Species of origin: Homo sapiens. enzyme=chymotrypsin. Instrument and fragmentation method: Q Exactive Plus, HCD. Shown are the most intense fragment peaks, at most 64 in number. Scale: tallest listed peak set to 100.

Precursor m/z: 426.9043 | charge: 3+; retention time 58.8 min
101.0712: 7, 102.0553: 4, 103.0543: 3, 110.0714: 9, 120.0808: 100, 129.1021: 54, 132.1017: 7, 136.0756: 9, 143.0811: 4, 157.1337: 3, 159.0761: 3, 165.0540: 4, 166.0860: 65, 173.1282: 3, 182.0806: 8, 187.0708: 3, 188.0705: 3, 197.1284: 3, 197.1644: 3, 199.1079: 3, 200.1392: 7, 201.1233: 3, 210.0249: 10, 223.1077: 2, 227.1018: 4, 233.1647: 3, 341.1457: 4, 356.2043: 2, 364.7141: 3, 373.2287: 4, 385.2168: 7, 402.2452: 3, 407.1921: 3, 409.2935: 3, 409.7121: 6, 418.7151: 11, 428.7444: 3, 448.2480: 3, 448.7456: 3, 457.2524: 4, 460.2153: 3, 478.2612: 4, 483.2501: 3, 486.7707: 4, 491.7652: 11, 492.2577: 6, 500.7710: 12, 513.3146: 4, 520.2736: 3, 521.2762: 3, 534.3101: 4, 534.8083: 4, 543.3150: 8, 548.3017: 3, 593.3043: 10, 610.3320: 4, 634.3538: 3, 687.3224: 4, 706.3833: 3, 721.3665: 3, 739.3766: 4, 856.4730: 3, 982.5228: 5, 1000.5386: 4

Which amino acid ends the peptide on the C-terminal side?
Phenylalanine [F].

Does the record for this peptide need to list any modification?
Negative.

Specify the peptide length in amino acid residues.
Residue count: 11.

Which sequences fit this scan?
KIRMQAQGSLF
Confidence in the match: firm
Could also be: none in contention

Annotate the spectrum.
101.0712 immonium Q | 120.0808 immonium F | 166.0860 y1 | 173.1282 int SL-CO | 201.1233 int SL | 356.2043 b6-NH3++ | 364.7141 b6++ | 428.7444 b7++ | 448.2480 b8-H2O++ | 448.7456 b8-NH3++ | 457.2524 b8++ | 491.7652 b9-H2O++ | 492.2577 b9-NH3++ | 500.7710 b9++ | 548.3017 b10-H2O++ | 856.4730 b7 | 982.5228 b9-H2O | 1000.5386 b9